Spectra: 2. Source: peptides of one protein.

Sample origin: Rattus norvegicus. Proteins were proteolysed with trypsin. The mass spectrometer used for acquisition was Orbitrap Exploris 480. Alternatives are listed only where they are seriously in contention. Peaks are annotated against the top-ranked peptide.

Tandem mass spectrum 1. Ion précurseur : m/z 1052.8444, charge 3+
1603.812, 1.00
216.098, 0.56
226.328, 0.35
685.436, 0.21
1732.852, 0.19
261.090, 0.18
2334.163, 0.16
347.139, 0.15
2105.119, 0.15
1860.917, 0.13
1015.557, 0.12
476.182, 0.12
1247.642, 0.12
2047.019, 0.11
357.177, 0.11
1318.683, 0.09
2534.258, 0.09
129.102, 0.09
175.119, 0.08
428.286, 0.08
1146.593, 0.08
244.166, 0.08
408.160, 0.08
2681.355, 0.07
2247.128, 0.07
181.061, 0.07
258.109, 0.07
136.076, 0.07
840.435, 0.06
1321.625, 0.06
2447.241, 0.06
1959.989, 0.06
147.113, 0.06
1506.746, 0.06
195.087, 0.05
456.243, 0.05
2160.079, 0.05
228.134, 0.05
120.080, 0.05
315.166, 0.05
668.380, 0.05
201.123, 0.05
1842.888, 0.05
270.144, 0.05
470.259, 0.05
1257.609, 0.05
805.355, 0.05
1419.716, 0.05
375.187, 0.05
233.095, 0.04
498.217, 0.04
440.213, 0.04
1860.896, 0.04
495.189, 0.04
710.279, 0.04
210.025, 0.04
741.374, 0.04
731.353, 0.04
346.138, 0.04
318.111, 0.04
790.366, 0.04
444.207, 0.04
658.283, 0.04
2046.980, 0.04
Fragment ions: y1 +K 147.11; y4 +PLA 428.29; y6 +TR 685.44; y9 +TND 1015.56; y10 +M 1146.59; y11 +T 1247.64; y12 +A 1318.68; y13 +T 1419.72; y14 +S 1506.75; y15 +P 1603.81; y16 +E 1732.85; y17 +Q 1860.92; y18 +V 1959.99; y19 +S 2047.02; y20 +L 2160.08; y21 +S 2247.13; y22 +S 2334.16; y23 +I 2447.24; y24 +S 2534.26; y25 +F 2681.36; b2 +SQ 216.10; b3 +M 347.14; b4 +E 476.18; b6 +FS 710.28; y1-H2O 129.10; y2-NH3 201.12; y17-H2O 1842.89; b7-H2O 805.36; internal-VQ 228.13; internal-TM 233.10; internal-QE 258.11; internal-ME 261.09; internal-SVQ 315.17; internal-VQE 357.18; internal-SISS 375.19; internal-MEF 408.16; internal-SVQE 444.21; internal-MEFS 495.19; imm F 120.08
Sequence: SQMEFSISSLSVQEPSTATMTNDTRPLAK
Est. probability: 99%
Other contenders: none

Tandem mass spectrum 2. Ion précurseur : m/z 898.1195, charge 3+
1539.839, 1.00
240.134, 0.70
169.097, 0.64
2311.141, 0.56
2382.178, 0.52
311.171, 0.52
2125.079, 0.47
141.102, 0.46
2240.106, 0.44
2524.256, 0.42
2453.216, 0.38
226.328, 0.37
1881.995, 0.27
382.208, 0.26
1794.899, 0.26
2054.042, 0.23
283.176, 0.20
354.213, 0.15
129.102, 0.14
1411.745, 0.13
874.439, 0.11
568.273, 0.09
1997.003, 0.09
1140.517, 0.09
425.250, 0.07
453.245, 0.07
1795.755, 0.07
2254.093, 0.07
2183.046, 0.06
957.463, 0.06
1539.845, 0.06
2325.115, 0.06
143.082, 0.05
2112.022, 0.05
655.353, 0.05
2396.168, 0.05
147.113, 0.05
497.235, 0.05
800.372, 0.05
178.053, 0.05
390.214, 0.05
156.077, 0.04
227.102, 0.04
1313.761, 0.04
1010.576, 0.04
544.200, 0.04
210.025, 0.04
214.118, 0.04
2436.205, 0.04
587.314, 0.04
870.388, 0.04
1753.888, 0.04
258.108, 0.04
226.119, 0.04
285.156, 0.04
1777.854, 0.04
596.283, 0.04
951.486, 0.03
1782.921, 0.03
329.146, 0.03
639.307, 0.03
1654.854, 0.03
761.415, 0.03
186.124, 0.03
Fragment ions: y1 +K 147.11; y6 587.31; y10 1010.58; y14 1539.84; y15 +D 1654.85; y16 +Q 1782.92; y17 +V 1882.00; y18 +D 1997.00; y19 +G 2054.04; y20 +A 2125.08; y21 +D 2240.11; y22 +A 2311.14; y23 +A 2382.18; y24 +A 2453.22; y25 +A 2524.26; y26+++ +P 874.44; b2 +AP 169.10; b3 +A 240.13; b4 +A 311.17; b5 +A 382.21; b6 +A 453.25; b7 +D 568.27; b8 +A 639.31; y1-H2O 129.10; y6-H2O++ 285.16; y14-H2O++ 761.42; y24-NH3 2436.21; a2 141.10; a4 283.18; a5 354.21; a6 425.25; internal-AA 143.08; internal-AAA 214.12; internal-PE 227.10; internal-AAD 258.11; internal-AAAD 329.15; internal-PAAAAD 497.24
Sequence: APAAAADAGDVQDPERFPGLRGPTGQK
Est. probability: 99%
Other contenders: none

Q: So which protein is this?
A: Similar to human chromosome 1 open reading frame 198 (C19h1orf198, D3ZY47).

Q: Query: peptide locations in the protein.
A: APAAAADAGDVQDPERFPGLRGPTGQK (79-105), SQMEFSISSLSVQEPSTATMTNDTRPLAK (130-158).

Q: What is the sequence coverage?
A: 17% of the sequence (56 out of 324 residues).